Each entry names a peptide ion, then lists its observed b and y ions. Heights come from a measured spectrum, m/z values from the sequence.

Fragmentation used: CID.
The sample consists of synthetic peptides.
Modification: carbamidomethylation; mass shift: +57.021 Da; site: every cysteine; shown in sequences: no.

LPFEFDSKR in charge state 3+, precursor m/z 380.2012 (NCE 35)
152.111 [1] (y2++)
175.119 [5] (y1)
195.627 [52] (y3++)
211.144 [5] (b2)
253.140 [1] (y4++)
303.214 [3] (y2)
326.674 [8] (y5++)
358.213 [1] (b3)
390.246 [1] (y3)
391.196 [2] (y6++)
464.730 [50] (y7++)
482.742 [1] (b8++)
487.255 [3] (b4)
505.273 [1] (y4)
513.256 [100] (y8++)
634.324 [1] (b5)
652.341 [2] (y5)
749.350 [16] (b6)
781.384 [1] (y6)
836.383 [1] (b7)
928.452 [1] (y7)

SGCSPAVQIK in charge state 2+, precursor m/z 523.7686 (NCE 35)
147.113 [1] (y1)
260.197 [7] (y2)
305.091 [21] (b3)
328.211 [1] (y6++)
371.727 [5] (y7++)
388.255 [22] (y3)
392.123 [18] (b4)
451.742 [67] (y8++)
480.253 [3] (y9++)
487.324 [5] (y4)
489.176 [2] (b5)
558.361 [3] (y5)
560.213 [2] (b6)
655.414 [100] (y6)
659.282 [16] (b7)
742.446 [71] (y7)
787.340 [9] (b8)
900.424 [17] (b9)
902.476 [4] (y8)
959.498 [1] (y9)

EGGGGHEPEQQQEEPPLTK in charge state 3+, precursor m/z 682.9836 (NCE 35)
229.652 [1] (y4++)
244.093 [1] (b3)
248.101 [5] (b6++)
248.160 [5] (y2)
278.179 [2] (y5++)
301.114 [1] (b4)
358.136 [1] (b5)
361.149 [1] (b8++)
361.245 [1] (y3)
407.221 [2] (y7++)
458.297 [7] (y4)
471.251 [11] (y8++)
489.699 [6] (b10++)
495.195 [2] (b6)
535.280 [14] (y9++)
553.729 [15] (b11++)
555.350 [100] (y5)
599.309 [9] (y10++)
617.758 [30] (b12++)
624.237 [7] (b7)
712.357 [9] (y12++)
721.290 [2] (b8)
746.800 [28] (b14++)
776.878 [1] (y13++)
795.327 [10] (b15++)
813.435 [62] (y7)
843.853 [1] (b16++)
845.408 [1] (y14++)
850.333 [7] (b9)
873.918 [2] (y15++)
900.395 [12] (b17++)
902.429 [2] (y16++)
930.940 [5] (y17++)
941.494 [36] (y8)
950.919 [7] (b18++)
959.451 [1] (y18++)
978.391 [12] (b10)
1069.552 [6] (y9)
1106.450 [7] (b11)
1197.611 [1] (y10)
1234.508 [1] (b12)
1363.551 [1] (b13)
1423.706 [1] (y12)
1492.594 [1] (b14)

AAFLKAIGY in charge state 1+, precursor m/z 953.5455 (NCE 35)
290.150 [5] (b3)
352.187 [1] (y3)
403.234 [13] (b4)
423.224 [1] (y4)
531.329 [11] (b5)
551.319 [7] (y5)
602.366 [46] (b6)
664.403 [4] (y6)
715.450 [100] (b7)
772.472 [34] (b8)
811.471 [3] (y7)
882.508 [1] (y8)

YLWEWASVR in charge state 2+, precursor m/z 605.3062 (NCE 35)
175.119 [1] (y1)
274.187 [4] (y2)
277.155 [23] (b2)
309.672 [1] (y5++)
361.219 [21] (y3)
374.193 [1] (y6++)
432.257 [26] (y4)
463.234 [12] (b3)
467.233 [36] (y7++)
523.775 [3] (y8++)
592.277 [18] (b4)
618.336 [47] (y5)
747.378 [36] (y6)
778.356 [9] (b5)
849.393 [12] (b6)
933.458 [100] (y7)
936.425 [3] (b7)
1035.493 [1] (b8)
1046.542 [1] (y8)

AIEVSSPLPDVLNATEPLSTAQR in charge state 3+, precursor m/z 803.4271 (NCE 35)
238.135 [1] (y4++)
303.178 [2] (y2)
314.171 [8] (b3)
338.193 [1] (y6++)
374.215 [3] (y3)
386.719 [13] (y7++)
413.239 [9] (b4)
451.241 [2] (y8++)
475.262 [8] (y4)
500.271 [7] (b5)
537.283 [2] (y10++)
562.294 [14] (y5)
587.304 [15] (b6)
594.304 [5] (y11++)
675.378 [7] (y6)
700.381 [4] (y13++)
757.894 [5] (y14++)
772.431 [100] (y7)
797.440 [1] (b8)
894.493 [8] (b9)
901.474 [16] (y8)
911.489 [50] (y17++)
955.005 [6] (y18++)
1002.521 [20] (y9)
1009.520 [9] (b10)
1048.055 [5] (y20++)
1073.559 [6] (y10)
1108.589 [6] (b11)
1112.576 [6] (y21++)
1187.601 [4] (y11)
1221.672 [4] (b12)
1300.686 [1] (y12)
1335.715 [2] (b13)
1399.754 [1] (y13)
1406.753 [2] (b14)
1507.800 [1] (b15)
1636.843 [4] (b16)
1724.918 [1] (y16)
1821.970 [1] (y17)
1934.012 [1] (b19)

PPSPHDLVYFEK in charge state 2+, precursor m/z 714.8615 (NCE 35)
276.155 [12] (y2)
282.145 [16] (b3)
316.145 [3] (b6++)
372.687 [3] (b7++)
379.198 [6] (b4)
422.222 [10] (b8++)
423.224 [33] (y3)
503.753 [20] (b9++)
516.257 [24] (b5)
525.766 [57] (y8++)
574.293 [41] (y9++)
577.287 [14] (b10++)
586.287 [66] (y4)
617.809 [19] (y10++)
631.283 [76] (b6)
641.809 [27] (b11++)
666.335 [100] (y11++)
685.356 [20] (y5)
744.367 [6] (b7)
798.440 [75] (y6)
843.436 [66] (b8)
913.467 [26] (y7)
1006.499 [72] (b9)
1050.526 [14] (y8)
1147.578 [46] (y9)
1153.568 [61] (b10)
1234.610 [25] (y10)
1282.610 [71] (b11)
1331.663 [10] (y11)

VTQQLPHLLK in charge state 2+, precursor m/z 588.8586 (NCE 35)
201.123 [4] (b2)
260.197 [8] (y2)
304.200 [1] (y5++)
329.182 [9] (b3)
373.281 [8] (y3)
457.241 [16] (b4)
459.264 [5] (b8++)
488.801 [53] (y8++)
510.340 [9] (y4)
515.806 [8] (b9++)
539.324 [50] (y9++)
570.325 [65] (b5)
607.393 [100] (y5)
667.377 [2] (b6)
720.477 [29] (y6)
804.436 [8] (b7)
848.535 [28] (y7)
917.520 [13] (b8)
976.594 [16] (y8)
1030.604 [20] (b9)
1077.641 [2] (y9)

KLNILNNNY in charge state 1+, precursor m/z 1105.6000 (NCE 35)
356.229 [2] (b3)
410.167 [2] (y3)
469.313 [21] (b4)
524.210 [7] (y4)
582.397 [51] (b5)
637.294 [9] (y5)
696.440 [28] (b6)
750.378 [12] (y6)
810.483 [34] (b7)
864.421 [8] (y7)
924.526 [100] (b8)
977.505 [9] (y8)

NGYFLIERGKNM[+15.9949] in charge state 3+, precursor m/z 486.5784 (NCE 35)
166.053 [4] (y1)
172.072 [3] (b2)
233.110 [1] (y4++)
280.096 [1] (y2)
311.160 [3] (y5++)
335.135 [24] (b3)
375.682 [14] (y6++)
408.191 [5] (y3)
432.224 [37] (y7++)
465.213 [24] (y4)
482.203 [1] (b4)
488.766 [3] (y8++)
497.261 [1] (b8++)
562.300 [100] (y9++)
589.819 [1] (b10++)
595.287 [1] (b5)
621.314 [1] (y5)
643.832 [35] (y10++)
646.841 [10] (b11++)
672.342 [18] (y11++)
708.372 [1] (b6)
750.356 [1] (y6)
863.440 [1] (y7)
976.524 [1] (y8)

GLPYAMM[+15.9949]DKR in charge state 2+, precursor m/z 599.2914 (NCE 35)
171.113 [1] (b2)
175.119 [1] (y1)
268.166 [1] (b3)
303.214 [17] (y2)
384.181 [1] (y6++)
418.241 [1] (y3)
431.229 [1] (b4)
502.266 [2] (b5)
512.236 [1] (b9++)
514.239 [100] (y8++)
565.276 [1] (y4)
570.781 [1] (y9++)
633.307 [1] (b6)
696.317 [4] (y5)
767.354 [5] (y6)
780.342 [1] (b7)
895.369 [11] (b8)
930.417 [2] (y7)
1023.464 [1] (b9)
1027.470 [5] (y8)

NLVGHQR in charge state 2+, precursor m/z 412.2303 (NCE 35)
175.119 [3] (y1)
228.134 [33] (b2)
249.133 [2] (y4++)
261.145 [1] (b5++)
298.667 [32] (y5++)
303.178 [11] (y2)
325.174 [1] (b6++)
327.203 [34] (b3)
355.209 [10] (y6++)
384.224 [6] (b4)
440.236 [9] (y3)
497.258 [94] (y4)
521.283 [5] (b5)
596.326 [100] (y5)
649.342 [3] (b6)
709.410 [1] (y6)